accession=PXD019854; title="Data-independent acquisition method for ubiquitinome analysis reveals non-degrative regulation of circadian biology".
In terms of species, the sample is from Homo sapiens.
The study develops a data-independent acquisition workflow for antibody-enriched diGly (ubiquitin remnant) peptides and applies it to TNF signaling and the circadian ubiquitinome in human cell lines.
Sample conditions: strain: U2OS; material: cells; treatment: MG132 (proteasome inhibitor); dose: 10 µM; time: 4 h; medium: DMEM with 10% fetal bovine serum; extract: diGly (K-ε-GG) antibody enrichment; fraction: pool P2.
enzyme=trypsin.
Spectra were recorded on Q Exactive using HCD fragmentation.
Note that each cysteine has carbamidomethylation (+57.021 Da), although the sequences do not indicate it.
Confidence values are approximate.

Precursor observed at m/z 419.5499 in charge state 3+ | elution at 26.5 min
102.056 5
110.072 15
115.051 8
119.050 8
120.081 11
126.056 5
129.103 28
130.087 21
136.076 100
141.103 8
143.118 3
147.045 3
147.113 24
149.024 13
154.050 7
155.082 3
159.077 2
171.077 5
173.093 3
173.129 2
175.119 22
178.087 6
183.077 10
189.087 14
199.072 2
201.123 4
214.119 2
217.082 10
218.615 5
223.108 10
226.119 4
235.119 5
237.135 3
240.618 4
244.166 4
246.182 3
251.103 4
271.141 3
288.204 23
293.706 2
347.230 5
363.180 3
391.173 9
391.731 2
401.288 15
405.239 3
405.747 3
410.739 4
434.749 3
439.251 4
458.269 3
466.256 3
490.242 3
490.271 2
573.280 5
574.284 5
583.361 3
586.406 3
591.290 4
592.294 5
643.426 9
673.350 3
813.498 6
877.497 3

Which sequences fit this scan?
YSESM[Oxidation]K[GG]ILR
Confidence: 99%

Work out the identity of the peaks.
102.056	imm E
136.076	imm Y
175.119	y1+
223.108	a2+
251.103	b2+
288.204	y2+
401.288	y3+
439.251	y6++
643.426	y4+
813.498	y6-CH4SO+
877.497	y6+

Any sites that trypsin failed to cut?
No missed sites.